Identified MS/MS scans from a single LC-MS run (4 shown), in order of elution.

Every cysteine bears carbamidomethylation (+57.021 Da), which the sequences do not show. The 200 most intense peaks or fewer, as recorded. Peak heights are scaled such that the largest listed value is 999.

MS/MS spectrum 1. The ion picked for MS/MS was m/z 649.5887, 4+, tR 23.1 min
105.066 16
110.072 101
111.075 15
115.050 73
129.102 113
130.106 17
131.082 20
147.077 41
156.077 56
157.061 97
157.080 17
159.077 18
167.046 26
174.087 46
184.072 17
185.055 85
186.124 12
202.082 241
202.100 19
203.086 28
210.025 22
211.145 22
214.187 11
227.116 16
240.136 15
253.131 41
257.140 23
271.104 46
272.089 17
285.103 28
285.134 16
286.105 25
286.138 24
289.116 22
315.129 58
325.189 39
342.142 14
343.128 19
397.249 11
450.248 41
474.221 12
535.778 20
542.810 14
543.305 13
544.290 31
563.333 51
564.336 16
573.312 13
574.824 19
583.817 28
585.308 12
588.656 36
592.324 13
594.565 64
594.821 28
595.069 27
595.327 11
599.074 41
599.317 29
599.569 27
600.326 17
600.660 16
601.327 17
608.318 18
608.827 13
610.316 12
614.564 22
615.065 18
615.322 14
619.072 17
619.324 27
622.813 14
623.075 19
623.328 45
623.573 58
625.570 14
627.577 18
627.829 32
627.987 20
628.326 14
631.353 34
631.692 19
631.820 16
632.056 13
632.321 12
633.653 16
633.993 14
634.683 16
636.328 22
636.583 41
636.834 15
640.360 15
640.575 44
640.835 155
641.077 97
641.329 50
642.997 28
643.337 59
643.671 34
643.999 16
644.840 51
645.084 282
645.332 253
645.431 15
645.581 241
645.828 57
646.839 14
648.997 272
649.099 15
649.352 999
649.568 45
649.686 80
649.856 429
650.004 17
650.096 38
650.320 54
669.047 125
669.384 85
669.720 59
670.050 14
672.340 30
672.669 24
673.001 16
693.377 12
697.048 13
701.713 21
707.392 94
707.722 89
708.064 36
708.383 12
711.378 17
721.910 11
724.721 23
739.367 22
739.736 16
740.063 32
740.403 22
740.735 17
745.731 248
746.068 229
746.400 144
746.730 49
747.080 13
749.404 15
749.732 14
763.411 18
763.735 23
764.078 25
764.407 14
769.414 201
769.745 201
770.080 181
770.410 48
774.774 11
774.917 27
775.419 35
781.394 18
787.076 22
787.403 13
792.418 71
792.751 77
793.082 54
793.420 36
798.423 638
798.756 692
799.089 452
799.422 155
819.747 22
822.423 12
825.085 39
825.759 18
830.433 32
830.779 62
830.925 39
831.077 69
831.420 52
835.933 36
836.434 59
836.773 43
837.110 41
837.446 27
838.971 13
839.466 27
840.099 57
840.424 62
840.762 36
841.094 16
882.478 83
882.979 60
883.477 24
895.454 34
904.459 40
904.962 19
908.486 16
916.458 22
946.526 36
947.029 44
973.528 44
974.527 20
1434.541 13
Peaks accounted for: [(450.248, "y(4)"), (563.333, "y(5)"), (774.917, "y(13)++"), (838.971, "y(14)++"), (882.478, "y(15)++"), (588.656, "y(15)+++"), (946.526, "y(16)++"), (631.353, "y(16)+++"), (669.047, "y(17)+++"), (707.392, "y(18)+++"), (745.731, "y(19)+++"), (769.414, "y(20)+++"), (798.423, "y(21)+++"), (836.434, "y(22)+++"), (627.577, "y(22)++++"), (202.082, "b(2)"), (289.116, "b(3)"), (184.072, "b(2)-H2O"), (185.055, "b(2)-NH3"), (271.104, "b(3)-H2O"), (272.089, "b(3)-NH3"), (342.142, "b(4)-H2O"), (343.128, "b(4)-NH3"), (643.337, "b(12)-NH3++"), (174.087, "a(2)"), (644.840, "parent-H2O++++"), (645.084, "parent-NH3++++"), (131.082, "internal SA-CO"), (159.077, "internal SA"), (203.086, "b(2) isotope"), (564.336, "y(5) isotope"), (627.829, "y(22)++++ isotope"), (631.692, "y(16)+++ isotope"), (645.332, "parent-NH3++++ isotope"), (645.581, "parent-NH3++++ 2nd isotope"), (645.828, "parent-NH3++++ 3rd isotope"), (669.384, "y(17)+++ isotope"), (669.720, "y(17)+++ 2nd isotope"), (670.050, "y(17)+++ 3rd isotope"), (707.722, "y(18)+++ isotope"), (746.068, "y(19)+++ isotope"), (746.400, "y(19)+++ 2nd isotope"), (746.730, "y(19)+++ 3rd isotope"), (769.745, "y(20)+++ isotope"), (770.080, "y(20)+++ 2nd isotope"), (770.410, "y(20)+++ 3rd isotope"), (775.419, "y(13)++ isotope"), (798.756, "y(21)+++ isotope"), (799.089, "y(21)+++ 2nd isotope"), (799.422, "y(21)+++ 3rd isotope"), (836.773, "y(22)+++ isotope"), (837.110, "y(22)+++ 2nd isotope"), (837.446, "y(22)+++ 3rd isotope"), (839.466, "y(14)++ isotope"), (882.979, "y(15)++ isotope"), (883.477, "y(15)++ 2nd isotope"), (947.029, "y(16)++ isotope")]
Interpretation: SNSADDIKSKKKREQSNDIARGF at M+1 [firm, 99%]
Elemental formula: C107H180N36O39 | Species: Homo sapiens | Order not shown by the fragments: K11-D18, A20-F23

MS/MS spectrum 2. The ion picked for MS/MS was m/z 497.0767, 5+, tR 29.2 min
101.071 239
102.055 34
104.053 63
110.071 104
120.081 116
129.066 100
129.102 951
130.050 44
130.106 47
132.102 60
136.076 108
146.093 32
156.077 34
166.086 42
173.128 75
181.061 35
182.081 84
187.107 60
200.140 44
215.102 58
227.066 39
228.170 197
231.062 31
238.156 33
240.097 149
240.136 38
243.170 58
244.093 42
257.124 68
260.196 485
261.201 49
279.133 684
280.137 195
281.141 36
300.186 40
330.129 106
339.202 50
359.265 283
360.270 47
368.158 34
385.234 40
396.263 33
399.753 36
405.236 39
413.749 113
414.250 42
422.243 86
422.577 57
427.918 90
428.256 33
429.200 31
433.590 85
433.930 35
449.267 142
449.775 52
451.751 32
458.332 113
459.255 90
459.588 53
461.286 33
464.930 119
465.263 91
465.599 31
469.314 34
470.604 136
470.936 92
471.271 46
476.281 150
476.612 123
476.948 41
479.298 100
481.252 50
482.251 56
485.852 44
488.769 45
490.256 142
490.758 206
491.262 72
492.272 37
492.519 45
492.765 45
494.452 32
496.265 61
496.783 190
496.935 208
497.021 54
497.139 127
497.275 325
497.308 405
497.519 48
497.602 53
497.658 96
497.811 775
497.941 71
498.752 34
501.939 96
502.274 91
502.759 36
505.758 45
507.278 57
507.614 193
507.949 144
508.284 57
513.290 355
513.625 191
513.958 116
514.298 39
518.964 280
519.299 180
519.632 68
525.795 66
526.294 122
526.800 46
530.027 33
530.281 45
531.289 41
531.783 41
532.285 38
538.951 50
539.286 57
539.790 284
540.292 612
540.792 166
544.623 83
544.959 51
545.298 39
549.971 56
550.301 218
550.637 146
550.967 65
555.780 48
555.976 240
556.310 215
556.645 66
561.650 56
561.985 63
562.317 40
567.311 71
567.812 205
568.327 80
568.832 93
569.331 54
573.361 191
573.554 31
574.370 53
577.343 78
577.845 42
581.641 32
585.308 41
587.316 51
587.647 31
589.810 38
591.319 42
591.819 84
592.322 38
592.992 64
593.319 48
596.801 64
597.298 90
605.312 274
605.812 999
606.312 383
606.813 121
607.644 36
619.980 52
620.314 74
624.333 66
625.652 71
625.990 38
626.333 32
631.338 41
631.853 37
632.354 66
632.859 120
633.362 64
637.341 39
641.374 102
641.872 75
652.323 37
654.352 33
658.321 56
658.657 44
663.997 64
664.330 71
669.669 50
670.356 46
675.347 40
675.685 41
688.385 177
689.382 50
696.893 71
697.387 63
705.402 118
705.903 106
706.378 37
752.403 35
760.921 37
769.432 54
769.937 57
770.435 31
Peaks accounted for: [(132.102, "y(1)"), (260.196, "y(2)"), (359.265, "y(3)"), (458.332, "y(4)"), (573.361, "y(5)"), (688.385, "y(6)"), (300.186, "b(5)++"), (413.749, "b(7)++"), (449.267, "b(8)++"), (577.343, "b(10)++"), (385.234, "b(10)+++"), (641.374, "b(11)++"), (427.918, "b(11)+++"), (705.402, "b(12)++"), (470.604, "b(12)+++"), (769.432, "b(13)++"), (513.290, "b(13)+++"), (555.976, "b(14)+++"), (675.347, "b(17)+++"), (243.170, "y(2)-NH3"), (405.236, "b(7)-NH3++"), (568.832, "b(10)-NH3++"), (632.859, "b(11)-NH3++"), (696.893, "b(12)-NH3++"), (760.921, "b(13)-NH3++"), (330.129, "internal N[+0.9840]DV"), (429.200, "internal N[+0.9840]DVV"), (101.071, "Q immonium"), (261.201, "y(2) isotope"), (360.270, "y(3) isotope"), (414.250, "b(7)++ isotope"), (428.256, "b(11)+++ isotope"), (470.936, "b(12)+++ isotope"), (471.271, "b(12)+++ 2nd isotope"), (513.625, "b(13)+++ isotope"), (513.958, "b(13)+++ 2nd isotope"), (556.310, "b(14)+++ isotope"), (556.645, "b(14)+++ 2nd isotope"), (569.331, "b(10)-NH3++ isotope"), (574.370, "y(5) isotope"), (577.845, "b(10)++ isotope"), (633.362, "b(11)-NH3++ isotope"), (641.872, "b(11)++ isotope"), (675.685, "b(17)+++ isotope"), (689.382, "y(6) isotope"), (705.903, "b(12)++ isotope"), (769.937, "b(13)++ isotope"), (770.435, "b(13)++ 2nd isotope")]
Interpretation: RAKKDNLAKQQQQQQN[+0.9840]DVVKL [good, 85%]; or other [speculative, 15%]
Elemental formula: C104H181N35O35 | Mass error: +0.5 ppm | Species: Homo sapiens | Order not shown by the fragments: R1-D5, N6-L7, K9-Q10

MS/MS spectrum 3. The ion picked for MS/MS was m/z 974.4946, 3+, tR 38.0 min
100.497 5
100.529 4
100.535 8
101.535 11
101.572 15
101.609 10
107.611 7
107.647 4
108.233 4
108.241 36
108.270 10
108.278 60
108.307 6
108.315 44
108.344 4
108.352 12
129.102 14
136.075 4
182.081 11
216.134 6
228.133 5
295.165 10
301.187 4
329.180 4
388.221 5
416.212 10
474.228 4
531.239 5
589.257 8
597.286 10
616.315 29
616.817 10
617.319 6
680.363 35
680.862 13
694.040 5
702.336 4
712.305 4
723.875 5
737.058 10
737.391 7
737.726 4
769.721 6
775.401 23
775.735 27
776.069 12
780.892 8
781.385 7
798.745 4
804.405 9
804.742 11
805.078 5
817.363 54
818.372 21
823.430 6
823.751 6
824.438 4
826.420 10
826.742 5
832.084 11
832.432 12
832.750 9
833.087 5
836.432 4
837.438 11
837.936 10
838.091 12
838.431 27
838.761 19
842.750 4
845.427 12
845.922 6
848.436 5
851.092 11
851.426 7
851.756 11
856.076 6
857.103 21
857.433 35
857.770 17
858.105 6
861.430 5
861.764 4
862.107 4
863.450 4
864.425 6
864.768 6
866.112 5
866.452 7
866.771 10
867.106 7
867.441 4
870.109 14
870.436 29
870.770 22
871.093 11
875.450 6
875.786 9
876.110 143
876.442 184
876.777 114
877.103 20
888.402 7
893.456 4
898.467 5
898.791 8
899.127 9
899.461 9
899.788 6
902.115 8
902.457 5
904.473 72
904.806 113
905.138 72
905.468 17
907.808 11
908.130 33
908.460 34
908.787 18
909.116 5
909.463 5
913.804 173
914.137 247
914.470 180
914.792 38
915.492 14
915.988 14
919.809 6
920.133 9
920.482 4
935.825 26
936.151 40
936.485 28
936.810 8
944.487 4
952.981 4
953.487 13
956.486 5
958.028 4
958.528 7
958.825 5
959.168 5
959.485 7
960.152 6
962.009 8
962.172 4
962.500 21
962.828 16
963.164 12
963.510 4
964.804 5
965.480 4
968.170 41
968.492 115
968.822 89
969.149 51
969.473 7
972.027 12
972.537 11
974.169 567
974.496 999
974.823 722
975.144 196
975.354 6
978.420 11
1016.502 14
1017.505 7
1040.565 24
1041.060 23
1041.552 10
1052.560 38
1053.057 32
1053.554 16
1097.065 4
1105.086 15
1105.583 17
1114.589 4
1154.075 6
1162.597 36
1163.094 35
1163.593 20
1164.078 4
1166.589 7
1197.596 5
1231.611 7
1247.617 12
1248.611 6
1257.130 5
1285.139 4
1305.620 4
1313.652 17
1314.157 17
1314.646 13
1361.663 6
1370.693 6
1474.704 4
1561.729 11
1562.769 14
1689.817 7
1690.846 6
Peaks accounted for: [(182.081, "y(1)"), (295.165, "y(2)"), (597.286, "y(6)"), (712.305, "y(7)"), (978.420, "y(9)"), (1247.617, "y(11)"), (1474.704, "y(13)"), (1561.729, "y(14)"), (1689.817, "y(15)"), (845.427, "y(15)++"), (952.981, "y(17)++"), (1052.560, "y(19)++"), (1166.589, "y(21)++"), (474.228, "b(4)"), (589.257, "b(5)"), (702.336, "b(6)"), (817.363, "b(7)"), (888.402, "b(8)"), (1016.502, "b(9)"), (1231.611, "b(11)"), (616.315, "b(11)++"), (680.363, "b(12)++"), (723.875, "b(13)++"), (780.892, "b(14)++"), (837.438, "b(15)++"), (915.492, "b(16)++"), (972.027, "b(17)++"), (1040.565, "b(18)++"), (1105.086, "b(19)++"), (1162.597, "b(20)++"), (1285.139, "b(23)++"), (1313.652, "b(24)++"), (836.432, "y(15)-H2O++"), (944.487, "y(17)-NH3++"), (1154.075, "b(20)-NH3++"), (1197.596, "b(21)-NH3++"), (1361.663, "b(25)-NH3++"), (968.170, "parent-H2O+++"), (968.492, "parent-NH3+++"), (228.133, "internal GGI"), (329.180, "internal TGGI"), (136.075, "Y immonium"), (616.817, "b(11)++ isotope"), (617.319, "b(11)++ 2nd isotope"), (680.862, "b(12)++ isotope"), (818.372, "b(7) isotope"), (837.936, "b(15)++ isotope"), (845.922, "y(15)++ isotope"), (915.988, "b(16)++ isotope"), (953.487, "y(17)++ isotope"), (968.822, "parent-NH3+++ isotope"), (969.149, "parent-NH3+++ 2nd isotope"), (972.537, "b(17)++ isotope"), (1017.505, "b(9) isotope"), (1041.060, "b(18)++ isotope"), (1053.057, "y(19)++ isotope"), (1053.554, "y(19)++ 2nd isotope"), (1105.583, "b(19)++ isotope"), (1163.094, "b(20)++ isotope"), (1163.593, "b(20)++ 2nd isotope"), (1248.611, "y(11) isotope"), (1314.157, "b(24)++ isotope")]
Interpretation: DTTRDIDAKSKKSNIRIHEDSTGGIY at M+1 [firm, 99%]
Elemental formula: C122H202N38O45 | Species: Homo sapiens | Order not shown by the fragments: D1-R4, S10-K11, S21-G23

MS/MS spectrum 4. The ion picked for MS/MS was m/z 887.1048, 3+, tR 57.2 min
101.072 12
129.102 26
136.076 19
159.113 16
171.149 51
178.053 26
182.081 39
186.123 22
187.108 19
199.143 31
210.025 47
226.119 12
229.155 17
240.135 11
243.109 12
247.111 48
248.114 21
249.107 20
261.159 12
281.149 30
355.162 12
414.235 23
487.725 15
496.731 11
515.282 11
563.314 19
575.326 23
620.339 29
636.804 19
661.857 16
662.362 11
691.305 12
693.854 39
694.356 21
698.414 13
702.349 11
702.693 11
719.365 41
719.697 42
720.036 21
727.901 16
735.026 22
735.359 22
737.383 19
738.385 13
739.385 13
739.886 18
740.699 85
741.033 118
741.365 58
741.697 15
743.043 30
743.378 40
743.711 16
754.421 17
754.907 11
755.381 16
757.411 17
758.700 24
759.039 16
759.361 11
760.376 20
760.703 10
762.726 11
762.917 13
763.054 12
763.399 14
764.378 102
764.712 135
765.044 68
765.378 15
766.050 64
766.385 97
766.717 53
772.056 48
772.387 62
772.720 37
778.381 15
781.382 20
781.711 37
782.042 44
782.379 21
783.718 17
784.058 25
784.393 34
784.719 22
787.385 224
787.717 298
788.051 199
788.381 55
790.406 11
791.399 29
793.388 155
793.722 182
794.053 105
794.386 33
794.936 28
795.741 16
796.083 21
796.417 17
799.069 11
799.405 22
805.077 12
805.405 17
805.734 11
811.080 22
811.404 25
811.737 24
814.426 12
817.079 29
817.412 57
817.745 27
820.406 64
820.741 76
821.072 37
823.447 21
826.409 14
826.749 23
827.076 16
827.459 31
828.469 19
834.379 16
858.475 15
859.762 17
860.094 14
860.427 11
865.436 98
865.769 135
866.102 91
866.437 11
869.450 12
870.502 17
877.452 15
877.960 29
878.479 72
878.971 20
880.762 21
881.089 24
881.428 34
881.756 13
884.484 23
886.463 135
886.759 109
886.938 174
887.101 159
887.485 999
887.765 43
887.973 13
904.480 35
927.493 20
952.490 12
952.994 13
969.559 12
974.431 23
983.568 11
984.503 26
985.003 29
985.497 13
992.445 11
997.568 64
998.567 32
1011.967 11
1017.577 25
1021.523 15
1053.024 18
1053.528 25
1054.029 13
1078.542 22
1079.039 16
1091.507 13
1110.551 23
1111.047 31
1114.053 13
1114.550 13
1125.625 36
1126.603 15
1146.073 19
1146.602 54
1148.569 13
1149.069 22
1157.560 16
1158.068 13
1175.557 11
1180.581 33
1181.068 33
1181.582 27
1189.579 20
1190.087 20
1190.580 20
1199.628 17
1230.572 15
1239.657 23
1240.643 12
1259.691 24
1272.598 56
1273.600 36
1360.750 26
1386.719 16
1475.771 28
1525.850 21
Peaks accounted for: [(182.081, "y(1)"), (281.149, "y(2)"), (691.305, "y(6)"), (1175.557, "y(10)"), (1272.598, "y(11)"), (636.804, "y(11)++"), (1230.572, "y(21)++"), (199.143, "b(2)"), (698.414, "b(6)"), (827.459, "b(7)"), (414.235, "b(7)++"), (884.484, "b(8)"), (997.568, "b(9)"), (1125.625, "b(10)"), (563.314, "b(10)++"), (1239.657, "b(11)"), (620.339, "b(11)++"), (1386.719, "b(12)"), (693.854, "b(12)++"), (799.405, "b(14)++"), (984.503, "b(17)++"), (1053.024, "b(18)++"), (1110.551, "b(19)++"), (1146.073, "b(20)++"), (1189.579, "b(21)++"), (790.406, "b(14)-H2O++"), (1180.581, "b(21)-H2O++"), (1181.068, "b(21)-NH3++"), (171.149, "a(2)"), (865.436, "parent-CH4SO+++"), (880.762, "parent-H2O+++"), (101.072, "Q immonium"), (136.076, "Y immonium"), (694.356, "b(12)++ isotope"), (828.469, "b(7) isotope"), (865.769, "parent-CH4SO+++ isotope"), (866.102, "parent-CH4SO+++ 2nd isotope"), (866.437, "parent-CH4SO+++ 3rd isotope"), (881.089, "parent-H2O+++ isotope"), (881.428, "parent-H2O+++ 2nd isotope"), (881.756, "parent-H2O+++ 3rd isotope"), (985.003, "b(17)++ isotope"), (985.497, "b(17)++ 2nd isotope"), (998.567, "b(9) isotope"), (1053.528, "b(18)++ isotope"), (1054.029, "b(18)++ 2nd isotope"), (1111.047, "b(19)++ isotope"), (1190.087, "b(21)++ isotope"), (1190.580, "b(21)++ 2nd isotope"), (1273.600, "y(11) isotope")]
Interpretation: VVTERIEGIQNM[+15.9949]PNVRDHDASVY at M+1 [firm, 99%]
Elemental formula: C112H180N34O39S | Species: Homo sapiens | Order not shown by the fragments: T3-I6, V15-D17

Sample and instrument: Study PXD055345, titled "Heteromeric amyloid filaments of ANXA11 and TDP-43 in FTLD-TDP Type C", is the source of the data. The sample under study is from Homo sapiens. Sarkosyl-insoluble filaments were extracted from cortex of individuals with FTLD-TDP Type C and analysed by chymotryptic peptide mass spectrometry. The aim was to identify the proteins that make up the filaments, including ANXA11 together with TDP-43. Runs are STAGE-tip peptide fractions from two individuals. Conditions of this sample: material: prefrontal cortex, sarkosyl-insoluble filament extract; clinical group: FTLD-TDP type C; extract: sarkosyl-insoluble, chymotrypsin digest; fraction: 3. Digested with chymotrypsin. Data were collected with HCD fragmentation on Q Exactive Plus.